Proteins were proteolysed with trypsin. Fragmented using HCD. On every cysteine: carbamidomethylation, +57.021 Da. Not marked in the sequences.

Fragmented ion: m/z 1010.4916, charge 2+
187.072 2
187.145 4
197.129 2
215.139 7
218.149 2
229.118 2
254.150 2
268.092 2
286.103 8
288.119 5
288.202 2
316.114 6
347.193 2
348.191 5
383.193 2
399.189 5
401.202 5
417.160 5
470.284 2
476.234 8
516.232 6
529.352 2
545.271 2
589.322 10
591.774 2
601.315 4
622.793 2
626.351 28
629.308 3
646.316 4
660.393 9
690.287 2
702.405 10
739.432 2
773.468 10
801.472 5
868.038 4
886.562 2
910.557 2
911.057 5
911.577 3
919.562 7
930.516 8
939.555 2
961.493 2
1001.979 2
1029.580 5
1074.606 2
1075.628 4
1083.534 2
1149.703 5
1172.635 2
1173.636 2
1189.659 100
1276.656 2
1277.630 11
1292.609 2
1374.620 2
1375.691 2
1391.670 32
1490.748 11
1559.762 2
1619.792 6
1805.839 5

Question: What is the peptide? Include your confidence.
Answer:
* LTGEEVN[Deamidated]SCVEVLLEEAK	0.99

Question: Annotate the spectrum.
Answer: 1391.670 is y12; 1490.748 is y13; 702.405 is y6; 589.322 is y5; 930.516 is y8; 476.234 is y4; 215.139 is b2; 1619.792 is y14; 316.114 is int(GEE); 801.472 is y7; 1805.839 is y16; 288.119 is int(TGE); 401.202 is b4; 417.160 is int(TGEE); 1029.580 is y9; 601.315 is a6; 187.145 is a2; 629.308 is b6; 1276.656 is y11; 218.149 is y2; 347.193 is y3; 1001.979 is prec-NH3^2+; 254.150 is b3-H2O; 383.193 is b4-H2O; 197.129 is b2-H2O